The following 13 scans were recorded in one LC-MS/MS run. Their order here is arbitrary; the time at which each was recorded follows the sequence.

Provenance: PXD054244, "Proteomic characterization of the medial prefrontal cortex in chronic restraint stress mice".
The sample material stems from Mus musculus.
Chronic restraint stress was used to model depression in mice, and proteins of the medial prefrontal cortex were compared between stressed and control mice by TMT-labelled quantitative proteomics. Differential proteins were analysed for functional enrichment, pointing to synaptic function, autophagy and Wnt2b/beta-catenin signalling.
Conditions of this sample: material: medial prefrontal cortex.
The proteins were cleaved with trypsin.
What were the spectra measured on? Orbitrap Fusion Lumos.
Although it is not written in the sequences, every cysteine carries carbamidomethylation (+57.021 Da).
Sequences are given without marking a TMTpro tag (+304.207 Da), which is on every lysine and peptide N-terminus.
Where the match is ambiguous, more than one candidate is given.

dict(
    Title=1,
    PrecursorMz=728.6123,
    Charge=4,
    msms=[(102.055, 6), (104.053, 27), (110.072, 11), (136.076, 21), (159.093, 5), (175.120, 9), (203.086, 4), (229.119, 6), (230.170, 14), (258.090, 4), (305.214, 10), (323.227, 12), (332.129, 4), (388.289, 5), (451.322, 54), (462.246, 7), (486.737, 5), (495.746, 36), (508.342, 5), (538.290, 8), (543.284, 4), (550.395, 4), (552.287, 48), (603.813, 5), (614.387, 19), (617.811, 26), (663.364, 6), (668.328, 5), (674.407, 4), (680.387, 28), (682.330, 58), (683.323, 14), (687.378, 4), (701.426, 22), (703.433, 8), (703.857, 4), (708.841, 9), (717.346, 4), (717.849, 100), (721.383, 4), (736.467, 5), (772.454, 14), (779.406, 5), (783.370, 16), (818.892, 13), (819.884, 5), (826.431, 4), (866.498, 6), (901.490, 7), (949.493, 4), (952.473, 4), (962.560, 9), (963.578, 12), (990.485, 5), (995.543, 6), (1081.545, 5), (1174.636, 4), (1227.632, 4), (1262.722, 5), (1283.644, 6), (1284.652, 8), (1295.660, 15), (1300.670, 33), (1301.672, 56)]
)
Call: ASSHSTDLMEAMAMGSVEASYK
Posterior probability: 0.99
Identified fragments: y1 +K at 451.322 | y2 +Y at 614.387 | y4 +AS at 772.454 | y5 +E at 901.490 | b4 at 687.378 | b7 +STD at 990.485 | b7(2+) at 495.746 | b8(2+) +L at 552.287 | b9(2+) +M at 617.811 | b10(2+) +E at 682.330 | b11(2+) +A at 717.849 | b12(2+) +M at 783.370 | b13(2+) +A at 818.892 | y15-18(2+) at 952.473 | b7-18(2+) at 486.737 | b8-18(2+) at 543.284 | b11-18(2+) at 708.841 | int AM at 203.086 | int DL at 229.119 | int MEA at 332.129 | imm(E) at 102.055 | imm(M) at 104.053 | imm(H) at 110.072 | imm(Y) at 136.076 | intact tag at 305.214
Probably mixed in: AEVVYEWTR, 2+, precursor 728.89. Ions: y1 at 175.120 | y3 at 462.246 | b4 at 703.433 | b5 at 866.498 | b6 at 995.543
Retention time: 42.6 min

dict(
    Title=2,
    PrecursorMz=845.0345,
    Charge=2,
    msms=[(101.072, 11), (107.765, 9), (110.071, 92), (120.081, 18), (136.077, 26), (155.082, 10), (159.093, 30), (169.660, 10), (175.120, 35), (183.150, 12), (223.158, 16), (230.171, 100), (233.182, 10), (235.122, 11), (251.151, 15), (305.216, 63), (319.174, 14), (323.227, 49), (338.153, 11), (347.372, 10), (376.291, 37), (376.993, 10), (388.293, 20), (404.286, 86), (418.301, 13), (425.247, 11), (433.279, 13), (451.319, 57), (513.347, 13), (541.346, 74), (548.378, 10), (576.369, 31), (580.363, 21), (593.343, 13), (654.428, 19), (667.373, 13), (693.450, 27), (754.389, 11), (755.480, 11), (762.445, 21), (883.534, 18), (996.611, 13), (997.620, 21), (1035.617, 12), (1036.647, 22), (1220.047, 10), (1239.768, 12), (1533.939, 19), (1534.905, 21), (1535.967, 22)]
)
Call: VHLTQLLEK
Posterior probability: 0.99
Identified fragments: y1 +K at 451.319 | y2 +E at 580.363 | y3 +L at 693.450 | y6 +TQL at 1035.617 | b1 +V at 404.286 | b2 +H at 541.346 | b3 +L at 654.428 | b4 +T at 755.480 | b5 +Q at 883.534 | b6 +L at 996.611 | a1 at 376.291 | a2 at 513.347 | imm(Q) at 101.072 | imm(H) at 110.071 | intact tag at 305.216
Retention time: 40.7 min

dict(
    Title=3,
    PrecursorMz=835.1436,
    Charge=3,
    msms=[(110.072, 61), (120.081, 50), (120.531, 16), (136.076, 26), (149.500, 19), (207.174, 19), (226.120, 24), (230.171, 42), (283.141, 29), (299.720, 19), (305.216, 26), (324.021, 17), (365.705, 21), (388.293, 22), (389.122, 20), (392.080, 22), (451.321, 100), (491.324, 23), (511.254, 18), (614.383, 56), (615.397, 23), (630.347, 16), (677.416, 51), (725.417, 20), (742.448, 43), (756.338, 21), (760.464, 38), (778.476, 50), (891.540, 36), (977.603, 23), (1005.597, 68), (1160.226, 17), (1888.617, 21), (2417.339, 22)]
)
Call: SVSVTLNPQGLDFVQYK
Posterior probability: 0.99
Identified fragments: y1 +K at 451.321 | y2 +Y at 614.383 | y3 +Q at 742.448 | b2 +SV at 491.324 | b4 +SV at 677.416 | b5 +T at 778.476 | b6 +L at 891.540 | b7 +N at 1005.597 | y3-17 at 725.417 | b5-18 at 760.464 | a7 at 977.603 | int PQ at 226.120 | int PQG at 283.141 | int PQGLD at 511.254 | imm(F) at 120.081 | imm(Y) at 136.076 | intact tag at 305.216
Retention time: 51.4 min

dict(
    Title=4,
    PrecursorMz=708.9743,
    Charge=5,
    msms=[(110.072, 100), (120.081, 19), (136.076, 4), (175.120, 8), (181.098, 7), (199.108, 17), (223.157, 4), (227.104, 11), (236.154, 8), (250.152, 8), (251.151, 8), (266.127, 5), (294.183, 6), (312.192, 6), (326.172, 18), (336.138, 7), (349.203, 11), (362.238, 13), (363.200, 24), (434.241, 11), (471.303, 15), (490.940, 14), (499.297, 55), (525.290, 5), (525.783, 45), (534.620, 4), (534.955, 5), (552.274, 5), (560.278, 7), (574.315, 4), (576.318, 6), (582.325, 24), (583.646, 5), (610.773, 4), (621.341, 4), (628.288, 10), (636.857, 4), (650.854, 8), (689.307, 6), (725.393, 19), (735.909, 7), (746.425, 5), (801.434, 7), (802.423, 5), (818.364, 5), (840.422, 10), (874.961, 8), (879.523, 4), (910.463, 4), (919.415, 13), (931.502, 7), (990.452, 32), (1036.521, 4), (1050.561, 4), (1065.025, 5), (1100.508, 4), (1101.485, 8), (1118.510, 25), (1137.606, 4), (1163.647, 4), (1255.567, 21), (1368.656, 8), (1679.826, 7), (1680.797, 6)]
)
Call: GHPEPLDLHLGMFLPTLLHQATEEQQER
Posterior probability: 0.99
Identified fragments: y1 +R at 175.120 | y4 +QQE at 560.278 | y6 +EE at 818.364 | y7 +T at 919.415 | y8 +A at 990.452 | y9 +Q at 1118.510 | y10 +H at 1255.567 | y10(2+) at 628.288 | y11 +L at 1368.656 | y14 +PTL at 1679.826 | y14(2+) at 840.422 | b1 +G at 362.238 | b2 +H at 499.297 | b2(2+) at 250.152 | b4 +PE at 725.393 | b4(2+) at 363.200 | b7 +PLD at 1050.561 | b7(2+) at 525.783 | b8 +L at 1163.647 | b8(2+) at 582.325 | b9(2+) +H at 650.854 | b9(3+) at 434.241 | b11(2+) +LG at 735.909 | b11(3+) at 490.940 | b12(2+) +M at 801.434 | b12(3+) at 534.620 | b13(2+) +F at 874.961 | b13(3+) at 583.646 | b14(2+) +L at 931.502 | b14(3+) at 621.341 | y9-18 at 1100.508 | y9-17 at 1101.485 | a2 at 471.303 | int PT-18 at 181.098 | int PT at 199.108 | int LH-28 at 223.157 | int PE at 227.104 | int LH at 251.151 | int HQ at 266.127 | int LPT-18 at 294.183 | int LPT at 312.192 | int PLD at 326.172 | int GMF at 336.138 | int PLDLH at 576.318 | imm(H) at 110.072 | imm(F) at 120.081 | b12(3+)+i at 534.955
Retention time: 54.8 min

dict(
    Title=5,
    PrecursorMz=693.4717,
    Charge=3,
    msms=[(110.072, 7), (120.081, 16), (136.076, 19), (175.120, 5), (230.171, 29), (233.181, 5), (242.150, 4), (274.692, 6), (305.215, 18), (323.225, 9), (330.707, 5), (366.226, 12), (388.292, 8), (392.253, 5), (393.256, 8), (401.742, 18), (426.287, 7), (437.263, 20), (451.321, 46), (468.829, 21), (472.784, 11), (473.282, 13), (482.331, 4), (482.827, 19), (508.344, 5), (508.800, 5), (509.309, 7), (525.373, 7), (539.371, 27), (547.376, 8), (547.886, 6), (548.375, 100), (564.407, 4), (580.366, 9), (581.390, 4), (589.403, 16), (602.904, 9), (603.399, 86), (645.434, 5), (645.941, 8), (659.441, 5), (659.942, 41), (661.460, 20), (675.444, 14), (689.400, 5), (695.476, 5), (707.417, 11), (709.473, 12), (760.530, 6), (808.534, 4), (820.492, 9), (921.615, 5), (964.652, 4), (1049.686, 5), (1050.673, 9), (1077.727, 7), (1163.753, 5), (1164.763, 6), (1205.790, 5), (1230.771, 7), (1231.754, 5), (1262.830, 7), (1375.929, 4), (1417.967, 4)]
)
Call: KGGLLQLVLPK
Posterior probability: 0.99
Identified fragments: y1 +K at 451.321 | y2 +P at 548.375 | y2(2+) at 274.692 | y3 +L at 661.460 | y4 +V at 760.530 | b3(2+) +KGG at 426.287 | b4 +L at 964.652 | b4(2+) at 482.827 | b5 +L at 1077.727 | b5(2+) at 539.371 | b6 +Q at 1205.790 | b6(2+) at 603.399 | b7(2+) +L at 659.942 | b8(2+) +V at 709.473 | int LQ at 242.150 | intact tag at 305.215
Retention time: 49.2 min

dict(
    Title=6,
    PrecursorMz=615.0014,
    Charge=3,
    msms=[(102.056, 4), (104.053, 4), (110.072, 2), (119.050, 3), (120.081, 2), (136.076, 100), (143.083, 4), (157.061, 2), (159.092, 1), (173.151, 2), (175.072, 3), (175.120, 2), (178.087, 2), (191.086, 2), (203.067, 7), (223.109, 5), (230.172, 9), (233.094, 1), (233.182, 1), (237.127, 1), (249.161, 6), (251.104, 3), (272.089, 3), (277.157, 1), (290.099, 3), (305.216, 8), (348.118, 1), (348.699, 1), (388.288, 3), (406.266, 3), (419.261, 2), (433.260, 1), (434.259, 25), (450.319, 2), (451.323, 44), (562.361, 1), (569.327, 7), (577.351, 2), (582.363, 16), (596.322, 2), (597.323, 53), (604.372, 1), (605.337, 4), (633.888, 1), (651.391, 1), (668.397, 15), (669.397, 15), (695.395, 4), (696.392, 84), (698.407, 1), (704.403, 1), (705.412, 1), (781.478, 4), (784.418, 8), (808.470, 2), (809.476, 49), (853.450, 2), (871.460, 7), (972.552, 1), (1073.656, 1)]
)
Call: EYVLYSDSMK
Posterior probability: 0.99
Identified fragments: y1 +K at 451.323 | y2 +M at 582.363 | y3 +S at 669.397 | y4 +D at 784.418 | y5 +S at 871.460 | b1 +E at 434.259 | b2 +Y at 597.323 | b3 +V at 696.392 | b4 +L at 809.476 | y3-18 at 651.391 | y5-18 at 853.450 | a1 at 406.266 | a2 at 569.327 | a3 at 668.397 | a4 at 781.478 | int SD-28 at 175.072 | int SD at 203.067 | int YS-28 at 223.109 | int YS-18 at 233.094 | int LY-28 at 249.161 | int YS at 251.104 | int SDS-18 at 272.089 | int LY at 277.157 | int SDS at 290.099 | imm(E) at 102.056 | imm(M) at 104.053 | imm(Y) at 136.076 | intact tag at 305.216
Retention time: 41.0 min

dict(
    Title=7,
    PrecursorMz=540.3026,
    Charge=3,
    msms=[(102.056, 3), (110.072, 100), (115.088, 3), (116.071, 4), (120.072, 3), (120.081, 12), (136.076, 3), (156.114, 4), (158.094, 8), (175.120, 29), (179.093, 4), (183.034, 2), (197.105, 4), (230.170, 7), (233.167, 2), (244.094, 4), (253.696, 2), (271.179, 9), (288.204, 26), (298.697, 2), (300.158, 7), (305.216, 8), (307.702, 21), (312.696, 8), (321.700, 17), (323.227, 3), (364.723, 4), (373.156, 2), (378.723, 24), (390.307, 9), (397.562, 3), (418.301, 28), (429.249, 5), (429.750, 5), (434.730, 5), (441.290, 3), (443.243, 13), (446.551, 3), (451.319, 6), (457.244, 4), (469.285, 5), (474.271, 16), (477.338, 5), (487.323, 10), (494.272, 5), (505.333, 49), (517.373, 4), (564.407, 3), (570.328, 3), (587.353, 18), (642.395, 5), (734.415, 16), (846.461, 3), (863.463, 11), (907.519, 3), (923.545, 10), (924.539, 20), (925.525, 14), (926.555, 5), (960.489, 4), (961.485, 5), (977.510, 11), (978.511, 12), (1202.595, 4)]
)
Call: LSHNEFIGEIR
Posterior probability: 0.99
Identified fragments: y1 +R at 175.120 | y2 +I at 288.204 | y4 +GE at 474.271 | y5 +I at 587.353 | y6 +F at 734.415 | y7 +E at 863.463 | y8 +N at 977.510 | b1 +L at 418.301 | b2 +S at 505.333 | b3 +H at 642.395 | b3(2+) at 321.700 | b4(2+) +N at 378.723 | b5(2+) +E at 443.243 | y1-17 at 158.094 | y2-17 at 271.179 | y4-17 at 457.244 | y5-17 at 570.328 | y8-17 at 960.489 | b2-18 at 487.323 | b3-18(2+) at 312.696 | b5-17(2+) at 434.730 | a1 at 390.307 | a2 at 477.338 | int NE at 244.094 | int IGE at 300.158 | imm(E) at 102.056 | imm(H) at 110.072 | imm(F) at 120.081 | intact tag at 305.216 | y8+i at 978.511
Retention time: 34.4 min

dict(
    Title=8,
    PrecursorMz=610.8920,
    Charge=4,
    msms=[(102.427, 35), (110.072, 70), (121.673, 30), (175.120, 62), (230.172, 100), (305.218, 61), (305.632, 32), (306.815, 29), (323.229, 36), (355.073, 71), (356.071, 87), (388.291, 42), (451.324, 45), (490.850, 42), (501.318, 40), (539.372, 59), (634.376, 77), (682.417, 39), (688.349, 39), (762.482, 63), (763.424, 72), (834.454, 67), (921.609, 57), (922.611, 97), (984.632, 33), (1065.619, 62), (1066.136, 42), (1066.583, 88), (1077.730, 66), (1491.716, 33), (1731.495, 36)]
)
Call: TLDEAPKPPKK
Posterior probability: 0.99
Identified fragments: y1 +K at 451.324 | y3(2+) +PK at 490.850 | y4 +P at 1077.730 | y4(2+) at 539.372 | b3 +TLD at 634.376 | b4 +E at 763.424 | b5 +A at 834.454 | b7(2+) +PK at 682.417 | intact tag at 305.218
Retention time: 26.2 min

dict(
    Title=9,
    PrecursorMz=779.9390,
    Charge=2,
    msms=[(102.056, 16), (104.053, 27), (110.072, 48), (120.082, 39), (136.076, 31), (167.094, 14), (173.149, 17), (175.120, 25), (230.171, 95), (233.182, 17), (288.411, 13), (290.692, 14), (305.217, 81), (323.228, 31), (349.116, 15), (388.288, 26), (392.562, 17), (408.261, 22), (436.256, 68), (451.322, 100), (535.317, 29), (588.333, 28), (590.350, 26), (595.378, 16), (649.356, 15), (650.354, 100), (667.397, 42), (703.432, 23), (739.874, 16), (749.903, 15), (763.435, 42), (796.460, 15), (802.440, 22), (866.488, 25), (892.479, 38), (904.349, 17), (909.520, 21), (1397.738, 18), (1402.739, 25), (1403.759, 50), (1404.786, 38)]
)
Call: MVDLESEK
Posterior probability: 0.99
Identified fragments: y1 +K at 451.322 | y3 +SE at 667.397 | y5 +LE at 909.520 | b1 +M at 436.256 | b2 +V at 535.317 | b3 +D at 650.354 | b4 +L at 763.435 | b5 +E at 892.479 | a1 at 408.261 | imm(E) at 102.056 | imm(M) at 104.053 | intact tag at 305.217
Retention time: 37.0 min

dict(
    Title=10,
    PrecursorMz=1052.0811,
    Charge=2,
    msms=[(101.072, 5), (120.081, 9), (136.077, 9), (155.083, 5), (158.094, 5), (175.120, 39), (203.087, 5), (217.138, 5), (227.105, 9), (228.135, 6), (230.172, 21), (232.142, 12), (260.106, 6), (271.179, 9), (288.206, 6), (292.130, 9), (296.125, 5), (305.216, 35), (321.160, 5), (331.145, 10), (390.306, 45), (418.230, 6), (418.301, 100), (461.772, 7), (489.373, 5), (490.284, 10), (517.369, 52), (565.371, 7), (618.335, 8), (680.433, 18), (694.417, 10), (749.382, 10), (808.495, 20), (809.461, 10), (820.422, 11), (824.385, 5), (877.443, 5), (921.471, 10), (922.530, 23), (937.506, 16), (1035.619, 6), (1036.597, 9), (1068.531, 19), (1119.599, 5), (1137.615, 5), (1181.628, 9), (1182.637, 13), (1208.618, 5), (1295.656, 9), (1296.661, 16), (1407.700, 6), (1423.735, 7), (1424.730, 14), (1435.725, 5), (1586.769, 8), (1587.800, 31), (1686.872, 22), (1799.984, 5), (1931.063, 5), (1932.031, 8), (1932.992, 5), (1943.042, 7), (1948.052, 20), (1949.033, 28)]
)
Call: LVYQNIFTAMQAMIR
Posterior probability: 0.99
Identified fragments: y1 +R at 175.120 | y2 +I at 288.206 | y4 +AM at 490.284 | y5 +Q at 618.335 | y6 +M at 749.382 | y7 +A at 820.422 | y8 +T at 921.471 | y9 +F at 1068.531 | y10 +I at 1181.628 | y11 +N at 1295.656 | y12 +Q at 1423.735 | y13 +Y at 1586.769 | b1 +L at 418.301 | b2 +V at 517.369 | b3 +Y at 680.433 | b4 +Q at 808.495 | b5 +N at 922.530 | b6 +I at 1035.619 | y1-17 at 158.094 | y2-17 at 271.179 | a1 at 390.306 | a2 at 489.373 | int AM at 203.087 | int NI at 228.135 | int MQ at 260.106 | int YQ at 292.130 | int AMQ at 331.145 | imm(Q) at 101.072 | imm(F) at 120.081 | imm(Y) at 136.077 | intact tag at 305.216 | y10+i at 1182.637
Retention time: 60.8 min

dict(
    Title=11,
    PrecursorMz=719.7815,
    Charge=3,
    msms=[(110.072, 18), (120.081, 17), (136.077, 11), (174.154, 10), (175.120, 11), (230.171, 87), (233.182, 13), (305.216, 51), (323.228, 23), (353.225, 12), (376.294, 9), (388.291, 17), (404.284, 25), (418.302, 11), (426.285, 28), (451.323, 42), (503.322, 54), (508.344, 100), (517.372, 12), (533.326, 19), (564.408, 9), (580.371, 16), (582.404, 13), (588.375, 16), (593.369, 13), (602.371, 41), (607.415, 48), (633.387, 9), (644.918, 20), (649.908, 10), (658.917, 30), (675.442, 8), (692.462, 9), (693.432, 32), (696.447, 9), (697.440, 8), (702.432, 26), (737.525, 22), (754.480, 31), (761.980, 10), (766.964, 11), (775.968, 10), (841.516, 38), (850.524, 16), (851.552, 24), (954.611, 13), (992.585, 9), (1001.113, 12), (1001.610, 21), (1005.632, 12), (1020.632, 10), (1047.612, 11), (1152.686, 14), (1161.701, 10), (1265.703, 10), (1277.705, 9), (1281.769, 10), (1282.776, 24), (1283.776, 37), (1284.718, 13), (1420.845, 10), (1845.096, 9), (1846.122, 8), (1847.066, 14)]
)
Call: KGGPGPTLSFVGK
Posterior probability: 0.99
Identified fragments: y1 +K at 451.323 | y2 +G at 508.344 | y3 +V at 607.415 | y4 +F at 754.480 | y5 +S at 841.516 | y6 +L at 954.611 | y8 +PT at 1152.686 | b1 +K at 737.525 | b3 +GG at 851.552 | b3(2+) at 426.285 | b5 +PG at 1005.632 | b5(2+) at 503.322 | b7(2+) +PT at 602.371 | b8(2+) +L at 658.917 | b9(2+) +S at 702.432 | b10(2+) +F at 775.968 | b7-18(2+) at 593.369 | b8-18(2+) at 649.908 | b9-18(2+) at 693.432 | b10-18(2+) at 766.964 | imm(F) at 120.081 | intact tag at 305.216
Retention time: 36.6 min

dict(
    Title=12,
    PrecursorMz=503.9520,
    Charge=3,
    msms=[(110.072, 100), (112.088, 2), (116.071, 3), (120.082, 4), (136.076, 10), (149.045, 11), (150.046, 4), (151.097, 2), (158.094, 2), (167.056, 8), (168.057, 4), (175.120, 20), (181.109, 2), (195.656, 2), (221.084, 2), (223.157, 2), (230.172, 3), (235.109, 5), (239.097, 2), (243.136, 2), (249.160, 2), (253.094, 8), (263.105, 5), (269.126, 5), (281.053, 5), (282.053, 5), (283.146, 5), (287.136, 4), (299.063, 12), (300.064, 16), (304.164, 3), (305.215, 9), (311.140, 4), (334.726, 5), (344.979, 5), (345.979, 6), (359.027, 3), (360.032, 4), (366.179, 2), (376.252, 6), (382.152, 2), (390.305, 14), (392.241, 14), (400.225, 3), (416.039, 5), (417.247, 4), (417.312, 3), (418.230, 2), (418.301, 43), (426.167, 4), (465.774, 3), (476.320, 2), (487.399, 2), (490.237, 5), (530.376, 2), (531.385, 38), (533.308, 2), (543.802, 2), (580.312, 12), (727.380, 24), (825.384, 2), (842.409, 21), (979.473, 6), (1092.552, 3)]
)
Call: ILHDFYIER
Posterior probability: 0.99
Identified fragments: y1 +R at 175.120 | y2 +E at 304.164 | y3 +I at 417.247 | y4 +Y at 580.312 | y5 +F at 727.380 | y6 +D at 842.409 | y7 +H at 979.473 | y7(2+) at 490.237 | y8 +L at 1092.552 | b1 +I at 418.301 | b2 +L at 531.385 | b3(2+) +H at 334.726 | b4(2+) +D at 392.241 | b5(2+) +F at 465.774 | y1-17 at 158.094 | y2-17 at 287.136 | y3-17 at 400.225 | y6-17 at 825.384 | a1 at 390.305 | int DF-28 at 235.109 | int IE at 243.136 | int HD at 253.094 | int DF at 263.105 | int FY-28 at 283.146 | int FY at 311.140 | int LHD at 366.179 | int DFY at 426.167 | imm(H) at 110.072 | imm(R-17) at 112.088 | imm(F) at 120.082 | imm(Y) at 136.076 | intact tag at 305.215
Retention time: 42.8 min

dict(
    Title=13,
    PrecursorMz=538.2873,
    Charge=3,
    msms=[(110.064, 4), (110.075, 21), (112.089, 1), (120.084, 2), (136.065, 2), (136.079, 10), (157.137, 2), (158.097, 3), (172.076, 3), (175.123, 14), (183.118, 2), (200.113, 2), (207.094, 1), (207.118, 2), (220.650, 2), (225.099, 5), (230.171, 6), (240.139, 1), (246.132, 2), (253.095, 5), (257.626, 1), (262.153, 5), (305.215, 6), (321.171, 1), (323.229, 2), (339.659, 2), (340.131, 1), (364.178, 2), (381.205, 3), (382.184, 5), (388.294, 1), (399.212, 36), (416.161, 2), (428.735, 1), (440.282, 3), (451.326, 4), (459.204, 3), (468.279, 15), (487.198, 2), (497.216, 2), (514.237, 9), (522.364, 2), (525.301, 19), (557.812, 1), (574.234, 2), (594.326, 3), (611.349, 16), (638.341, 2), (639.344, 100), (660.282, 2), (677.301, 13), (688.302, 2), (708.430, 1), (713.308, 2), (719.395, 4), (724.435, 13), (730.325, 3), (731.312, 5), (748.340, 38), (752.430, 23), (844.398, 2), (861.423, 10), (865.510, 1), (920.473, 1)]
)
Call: YGNIIAYDHSR
Posterior probability: 0.99
Identified fragments: y2 +SR at 262.153 | y3 +H at 399.212 | y4 +D at 514.237 | y4(2+) at 257.626 | y5 +Y at 677.301 | y6 +A at 748.340 | y7 +I at 861.423 | b1 +Y at 468.279 | b2 +G at 525.301 | b3 +N at 639.344 | b4 +I at 752.430 | b5 +I at 865.510 | y3-17 at 382.184 | y4-17 at 497.216 | y5-17 at 660.282 | y6-18 at 730.325 | y6-17 at 731.312 | y7-17 at 844.398 | a1 at 440.282 | a3 at 611.349 | a4 at 724.435 | int HS at 225.099 | int DH at 253.095 | int YDH at 416.161 | int AYDH at 487.198 | intact tag at 305.215
Retention time: 31.0 min